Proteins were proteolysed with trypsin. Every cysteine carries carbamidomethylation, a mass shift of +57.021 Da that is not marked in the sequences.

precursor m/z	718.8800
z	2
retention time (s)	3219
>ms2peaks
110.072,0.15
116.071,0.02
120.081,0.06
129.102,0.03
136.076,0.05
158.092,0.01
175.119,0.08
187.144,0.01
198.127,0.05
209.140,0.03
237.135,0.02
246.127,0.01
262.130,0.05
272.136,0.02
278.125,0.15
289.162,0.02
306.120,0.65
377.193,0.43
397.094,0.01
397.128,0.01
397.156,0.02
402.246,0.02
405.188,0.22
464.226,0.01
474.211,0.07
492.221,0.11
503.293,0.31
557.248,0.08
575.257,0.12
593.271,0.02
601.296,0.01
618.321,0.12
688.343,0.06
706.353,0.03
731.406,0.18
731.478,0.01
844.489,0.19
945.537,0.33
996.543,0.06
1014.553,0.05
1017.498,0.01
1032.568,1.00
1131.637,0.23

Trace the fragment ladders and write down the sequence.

The uncharged mass of the precursor at m/z 718.8800 (2+) is 1435.745 Da.

The y series is read from the C-terminus and starts from water plus a proton (19.018):
y1 175.119: +156.101 = R
y2 289.162: +114.043 = N
y3 402.246: +113.084 = L/I
y4 503.293: +101.047 = T
y5 618.321: +115.028 = D
y6 731.406: +113.085 = L/I
y7 844.489: +113.083 = L/I
y8 945.537: +101.048 = T
y9 1032.568: +87.031 = S
y10 1131.637: +99.069 = V
Going from the last y ion to the whole peptide (MH+): 305.12 = a stretch that the mass alone does not identify

Beginning at a proton (1.007), read the b ions from the N-terminus:
b ion 306.120: +305.113 = a stretch that the mass alone does not identify
b ion 405.188: +99.068 = V
b ion 492.221: +87.033 = S
b ion 593.271: +101.050 = T
b ion 706.353: +113.082 = L/I

From these steps alone: <gap 305.113>VSTLLDTLNR. Any L could be I.

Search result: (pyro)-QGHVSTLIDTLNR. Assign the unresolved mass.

The gap of 305.113 is (pyro)-QGH, calculated 305.112.
Its calculated mass is 1435.742 Da, and the precursor gives 1435.745.

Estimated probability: 0.99
Assignments: imm. H 110.072 | y1-NH3+ 158.092 | y1+ 175.119 | internal HV-CO 209.140 | internal HV 237.135 | y2-NH3+ 272.136 | a3+ 278.125 | y2+ 289.162 | b3+ 306.120 | a4+ 377.193 | y3+ 402.246 | b4+ 405.188 | a5+ 464.226 | b5-H2O+ 474.211 | b5+ 492.221 | y4+ 503.293 | b6-H2O+ 575.257 | b6+ 593.271 | y5-NH3+ 601.296 | y5+ 618.321 | b7-H2O+ 688.343 | b7+ 706.353 | y6+ 731.406 | y7+ 844.489 | y8+ 945.537 | y9-H2O+ 1014.553 | b10-H2O+ 1017.498 | y9+ 1032.568 | y10+ 1131.637